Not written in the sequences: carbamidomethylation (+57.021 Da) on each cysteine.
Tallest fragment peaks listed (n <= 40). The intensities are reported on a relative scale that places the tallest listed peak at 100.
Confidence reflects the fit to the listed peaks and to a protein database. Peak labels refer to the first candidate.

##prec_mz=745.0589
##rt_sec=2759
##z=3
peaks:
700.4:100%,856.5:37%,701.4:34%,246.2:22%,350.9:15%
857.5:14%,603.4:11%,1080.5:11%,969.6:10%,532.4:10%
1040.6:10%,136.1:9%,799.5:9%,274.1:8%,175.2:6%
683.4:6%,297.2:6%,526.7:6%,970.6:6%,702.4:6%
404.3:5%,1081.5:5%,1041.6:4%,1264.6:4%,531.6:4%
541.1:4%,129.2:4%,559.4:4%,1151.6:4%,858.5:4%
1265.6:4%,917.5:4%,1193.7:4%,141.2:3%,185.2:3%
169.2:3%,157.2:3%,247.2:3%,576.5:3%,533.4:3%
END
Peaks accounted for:
mz,ion
175.2,y1
246.2,y2
404.3,y4
532.4,y5
603.4,y6
700.4,y7
350.9,y7++
799.5,y8
856.5,y9
969.6,y10
1040.6,y11
274.1,b2
917.5,b8
1080.5,b9
1193.7,b10
1264.6,b11
157.2,y1-H2O
683.4,y7-NH3
136.1,imm. Y
533.4,y5 isotope
701.4,y7 isotope
857.5,y9 isotope
970.6,y10 isotope
1041.6,y11 isotope
1081.5,b9 isotope
1265.6,b11 isotope
Putative peptide: CLN(deam)GLKETYIALGVPAQSAAR
Certainty: highly likely
Alternative assignments: none
Molecular formula: C97H161N27O31S | Theoretical neutral mass: 2232.1573 Da | Explained intensity: 86% | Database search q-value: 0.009 | Neutral mass: 2232.155 Da | Order not fixed by the main ion series: C1-L2, N3-T8, S18-A19

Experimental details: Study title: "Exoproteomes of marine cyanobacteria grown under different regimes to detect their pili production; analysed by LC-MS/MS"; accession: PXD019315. Sample: Synechococcus sp. Sample details: strain: WH7803; genotype: wild type; medium: ASW medium. The proteins had been digested by trypsin. Fragmentation by HCD; spectra measured on Orbitrap Fusion. MS2 resolution: low (0.5 m/z tolerance).